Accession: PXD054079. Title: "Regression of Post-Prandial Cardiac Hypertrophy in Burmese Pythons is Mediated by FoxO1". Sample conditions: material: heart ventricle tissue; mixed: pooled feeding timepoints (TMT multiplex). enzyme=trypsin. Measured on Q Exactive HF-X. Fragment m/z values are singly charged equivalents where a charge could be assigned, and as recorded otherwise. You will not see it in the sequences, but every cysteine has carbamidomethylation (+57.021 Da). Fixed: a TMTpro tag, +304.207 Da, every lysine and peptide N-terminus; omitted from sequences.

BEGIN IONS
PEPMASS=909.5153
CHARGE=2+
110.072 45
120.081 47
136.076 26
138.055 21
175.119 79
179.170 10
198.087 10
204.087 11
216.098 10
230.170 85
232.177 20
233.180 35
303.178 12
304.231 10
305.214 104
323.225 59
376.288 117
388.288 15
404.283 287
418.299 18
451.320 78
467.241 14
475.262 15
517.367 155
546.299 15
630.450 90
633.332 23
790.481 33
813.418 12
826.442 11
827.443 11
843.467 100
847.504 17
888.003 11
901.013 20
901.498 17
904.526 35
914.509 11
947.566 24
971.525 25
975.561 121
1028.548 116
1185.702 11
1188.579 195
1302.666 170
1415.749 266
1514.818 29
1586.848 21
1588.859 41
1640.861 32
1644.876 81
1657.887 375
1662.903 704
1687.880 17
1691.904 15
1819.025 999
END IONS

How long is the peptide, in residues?
A total of 15 residues.

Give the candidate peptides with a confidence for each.
1. VLLCGGAPLSAATQR, almost certain, 99%

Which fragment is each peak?
y1 at 175.119; y2 at 303.178; whole tag at 305.214; a1 at 376.288; b1 at 404.283; y4 at 475.262; b2 at 517.367; y5 at 546.299; b3 at 630.450; y6 at 633.332; b4 at 790.481; y8-NH3 at 826.442; y8-NH3 isotope at 827.443; y8 at 843.467; b5 at 847.504; b6 at 904.526; y9 at 914.509; a7 at 947.566; y10 at 971.525; b7 at 975.561; y11 at 1028.548; b9 at 1185.702; y12 at 1188.579

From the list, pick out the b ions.
b1, b2, b3, b4, b5, b6, b7 and b9.

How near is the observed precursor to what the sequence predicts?
With a calculated m/z of 909.5150, the error comes to +0.4 ppm.

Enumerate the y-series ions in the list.
y1, y2, y4, y5, y6, y8, y9, y10, y11 and y12.